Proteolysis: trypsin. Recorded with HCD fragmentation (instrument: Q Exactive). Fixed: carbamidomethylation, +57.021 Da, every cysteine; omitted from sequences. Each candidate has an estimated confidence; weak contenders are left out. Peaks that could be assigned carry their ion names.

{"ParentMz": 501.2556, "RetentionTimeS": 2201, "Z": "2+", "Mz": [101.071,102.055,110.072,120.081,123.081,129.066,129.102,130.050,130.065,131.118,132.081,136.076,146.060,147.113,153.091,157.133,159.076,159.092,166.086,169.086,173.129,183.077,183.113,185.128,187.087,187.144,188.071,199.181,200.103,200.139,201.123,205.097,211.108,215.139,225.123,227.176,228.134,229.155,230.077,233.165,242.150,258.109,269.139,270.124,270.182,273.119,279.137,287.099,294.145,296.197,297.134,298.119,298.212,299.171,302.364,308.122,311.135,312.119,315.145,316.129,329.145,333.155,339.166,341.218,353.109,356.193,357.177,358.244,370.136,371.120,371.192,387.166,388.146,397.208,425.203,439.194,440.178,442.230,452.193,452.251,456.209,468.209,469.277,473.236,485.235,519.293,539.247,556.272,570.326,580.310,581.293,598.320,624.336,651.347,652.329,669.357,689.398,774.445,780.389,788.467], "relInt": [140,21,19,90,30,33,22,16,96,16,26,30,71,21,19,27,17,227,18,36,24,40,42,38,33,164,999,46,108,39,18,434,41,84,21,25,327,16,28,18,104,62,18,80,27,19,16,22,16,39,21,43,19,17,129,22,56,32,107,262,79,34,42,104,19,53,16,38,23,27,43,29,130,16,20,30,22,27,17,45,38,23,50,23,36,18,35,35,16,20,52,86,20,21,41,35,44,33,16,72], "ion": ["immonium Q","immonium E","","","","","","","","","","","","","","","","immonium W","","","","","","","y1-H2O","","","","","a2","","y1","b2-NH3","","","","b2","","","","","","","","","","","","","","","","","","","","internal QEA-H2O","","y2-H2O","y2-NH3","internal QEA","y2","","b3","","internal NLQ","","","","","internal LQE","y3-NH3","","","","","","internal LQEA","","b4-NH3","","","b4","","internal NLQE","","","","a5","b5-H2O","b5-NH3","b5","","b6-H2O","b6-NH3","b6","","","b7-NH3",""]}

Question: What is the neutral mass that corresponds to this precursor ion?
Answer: Take the m/z, subtract 1.00728, multiply what remains by 2, and you get 1000.497 Da.

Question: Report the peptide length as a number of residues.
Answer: A total of 8 residues.

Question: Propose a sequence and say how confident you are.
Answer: LNLQEAQW (prob. 99%)